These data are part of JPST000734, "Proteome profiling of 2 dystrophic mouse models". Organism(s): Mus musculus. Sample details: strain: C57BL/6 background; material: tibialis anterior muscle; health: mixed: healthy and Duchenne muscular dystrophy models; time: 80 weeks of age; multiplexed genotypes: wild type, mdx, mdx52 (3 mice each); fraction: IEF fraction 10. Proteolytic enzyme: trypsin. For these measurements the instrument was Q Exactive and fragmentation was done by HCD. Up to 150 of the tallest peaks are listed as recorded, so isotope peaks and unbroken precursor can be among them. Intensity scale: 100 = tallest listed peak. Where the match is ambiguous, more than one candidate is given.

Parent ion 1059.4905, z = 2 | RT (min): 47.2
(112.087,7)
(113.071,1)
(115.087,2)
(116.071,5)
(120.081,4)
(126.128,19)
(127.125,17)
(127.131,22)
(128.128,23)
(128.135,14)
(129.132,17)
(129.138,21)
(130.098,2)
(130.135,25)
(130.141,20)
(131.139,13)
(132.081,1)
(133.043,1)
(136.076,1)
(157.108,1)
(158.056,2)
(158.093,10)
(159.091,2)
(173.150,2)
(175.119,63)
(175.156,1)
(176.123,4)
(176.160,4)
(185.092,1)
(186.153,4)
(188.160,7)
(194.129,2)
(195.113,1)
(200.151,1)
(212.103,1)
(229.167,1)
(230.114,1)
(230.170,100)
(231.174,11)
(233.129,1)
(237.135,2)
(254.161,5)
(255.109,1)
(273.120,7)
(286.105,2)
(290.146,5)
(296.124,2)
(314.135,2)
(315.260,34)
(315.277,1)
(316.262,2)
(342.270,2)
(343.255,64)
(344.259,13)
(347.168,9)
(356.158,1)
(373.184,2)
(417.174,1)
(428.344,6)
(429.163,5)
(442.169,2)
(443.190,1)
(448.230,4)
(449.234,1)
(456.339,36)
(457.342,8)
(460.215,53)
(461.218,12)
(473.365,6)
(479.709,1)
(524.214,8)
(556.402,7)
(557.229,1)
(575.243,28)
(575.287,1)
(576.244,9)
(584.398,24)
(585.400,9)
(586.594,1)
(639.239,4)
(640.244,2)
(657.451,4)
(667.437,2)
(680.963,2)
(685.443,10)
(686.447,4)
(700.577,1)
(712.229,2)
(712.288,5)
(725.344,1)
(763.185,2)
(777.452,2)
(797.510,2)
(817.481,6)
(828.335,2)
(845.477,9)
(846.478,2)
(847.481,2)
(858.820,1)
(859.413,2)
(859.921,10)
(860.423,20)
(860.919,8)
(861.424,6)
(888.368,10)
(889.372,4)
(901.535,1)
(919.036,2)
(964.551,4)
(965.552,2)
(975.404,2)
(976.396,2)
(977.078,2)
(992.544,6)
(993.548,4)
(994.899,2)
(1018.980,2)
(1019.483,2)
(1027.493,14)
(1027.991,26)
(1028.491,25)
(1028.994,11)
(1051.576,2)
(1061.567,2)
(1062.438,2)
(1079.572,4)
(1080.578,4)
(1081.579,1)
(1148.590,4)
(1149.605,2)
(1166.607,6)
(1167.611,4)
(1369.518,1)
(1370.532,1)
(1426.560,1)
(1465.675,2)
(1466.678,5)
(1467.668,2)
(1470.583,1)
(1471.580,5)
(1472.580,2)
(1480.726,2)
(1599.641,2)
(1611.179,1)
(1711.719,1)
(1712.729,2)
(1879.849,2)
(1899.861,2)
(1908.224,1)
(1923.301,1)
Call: (+229.16)-LLQTC(+57.02)FSSPTDDSM(+15.99)DR
Estimated confidence: 0.99
Mods: a TMT 6/10/11-plex tag on the N-terminus, carbamidomethylation on C5 and oxidation on M14
Theoretical neutral mass: 2116.9608 Da
Precursor error: +2.7 ppm
Cleavages seen: 12 of 15
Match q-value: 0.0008
From protein: Hsp70-binding protein 1 (Hspbp1, Q99P31)
Residues: 342-357
Residues whose order the peaks leave open: P9-D11, S13-M14
Peak annotations:
y(1) 175.12
y(2) 290.15
y(4) 524.21
y(5) 639.24
y(15)^2+ 888.37
b(1) 343.26
b(2) 456.34
b(3) 584.40
b(4) 685.44
b(5) 845.48
b(6) 992.54
b(7) 1079.57
b(8) 1166.61
y(1)-18 157.11
y(1)-17 158.09
y(2)-17 273.12
y(3)-64 373.18
y(4)-64 460.22
y(5)-64 575.24
y(9)-64 975.40
y(10)-64 1062.44
y(13)-64 1470.58
y(15)-64 1711.72
b(4)-18 667.44
b(7)-18 1061.57
b(8)-18 1148.59
b(15)-64 1879.85
a(1) 315.26
a(2) 428.34
a(3) 556.40
a(4) 657.45
a(5) 817.48
a(6) 964.55
a(7) 1051.58
prec-64^2+ 1027.49
int SP 185.09
int QT-18 212.10
int QT 230.11
int PTD-18 296.12
int PTD 314.14
int PTDD 429.16
imm R-17 112.09
imm F 120.08
imm C(cam) 133.04
intact tag 230.17
tag reporter 126.13
tag reporter 127.13
tag reporter 127.13
tag reporter 128.13
tag reporter 128.14
tag reporter 129.13
tag reporter 129.14
tag reporter 130.14
tag reporter 130.14
tag reporter 131.14
y(1) iso1 176.12
intact tag iso1 231.17
a(1) iso1 316.26
b(1) iso1 344.26
b(2) iso1 457.34
y(4)-64 iso1 461.22
y(5)-64 iso1 576.24
b(3) iso1 585.40
y(5) iso1 640.24
b(4) iso1 686.45
b(5) iso1 846.48
b(5) iso2 847.48
a(6) iso1 965.55
b(6) iso1 993.55
prec-64^2+ iso1 1027.99
prec-64^2+ iso2 1028.49
prec-64^2+ iso3 1028.99
b(7) iso1 1080.58
b(7) iso2 1081.58
b(8) iso1 1167.61
y(15)-64 iso1 1712.73